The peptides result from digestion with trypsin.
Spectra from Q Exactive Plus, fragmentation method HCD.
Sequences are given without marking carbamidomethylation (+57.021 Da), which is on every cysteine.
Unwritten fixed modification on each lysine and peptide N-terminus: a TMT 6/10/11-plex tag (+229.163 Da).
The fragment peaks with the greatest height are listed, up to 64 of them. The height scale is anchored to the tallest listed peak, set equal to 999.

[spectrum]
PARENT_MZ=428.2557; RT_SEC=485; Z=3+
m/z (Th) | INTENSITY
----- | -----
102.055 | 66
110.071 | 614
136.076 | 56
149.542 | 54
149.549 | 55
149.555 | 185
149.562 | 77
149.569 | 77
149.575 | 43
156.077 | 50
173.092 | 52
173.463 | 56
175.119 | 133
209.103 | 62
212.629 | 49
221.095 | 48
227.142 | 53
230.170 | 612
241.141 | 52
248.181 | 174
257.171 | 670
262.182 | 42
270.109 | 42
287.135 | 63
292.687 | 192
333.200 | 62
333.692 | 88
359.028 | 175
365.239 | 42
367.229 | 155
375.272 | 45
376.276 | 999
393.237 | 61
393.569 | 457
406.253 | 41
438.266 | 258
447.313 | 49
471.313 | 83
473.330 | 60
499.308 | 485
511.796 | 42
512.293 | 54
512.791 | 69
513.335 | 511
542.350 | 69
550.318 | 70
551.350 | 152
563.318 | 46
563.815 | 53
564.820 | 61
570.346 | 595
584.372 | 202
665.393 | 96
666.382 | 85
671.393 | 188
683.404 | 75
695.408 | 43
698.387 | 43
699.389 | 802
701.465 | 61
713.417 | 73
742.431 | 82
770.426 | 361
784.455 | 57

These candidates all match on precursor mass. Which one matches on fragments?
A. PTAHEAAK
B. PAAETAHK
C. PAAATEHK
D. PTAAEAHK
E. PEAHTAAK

Choice D, PTAAEAHK. Matched b and y ions: 4 for A, 7 for B, 4 for C, 11 for D and 2 for E.

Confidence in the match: 0.98
Peak annotations:
| m/z | ion |
|---|---|
| 376.276 | y1 |
| 513.335 | y2 |
| 257.171 | y2 2+ |
| 584.372 | y3 |
| 292.687 | y3 2+ |
| 713.417 | y4 |
| 784.455 | y5 |
| 499.308 | b3 |
| 570.346 | b4 |
| 699.389 | b5 |
| 770.426 | b6 |
| 695.408 | y4-H2O |
| 471.313 | a3 |
| 542.350 | a4 |
| 671.393 | a5 |
| 742.431 | a6 |
| 173.092 | int(TA) |
| 209.103 | int(AH) |
| 102.055 | E immonium |
| 110.071 | H immonium |
| 230.170 | whole tag |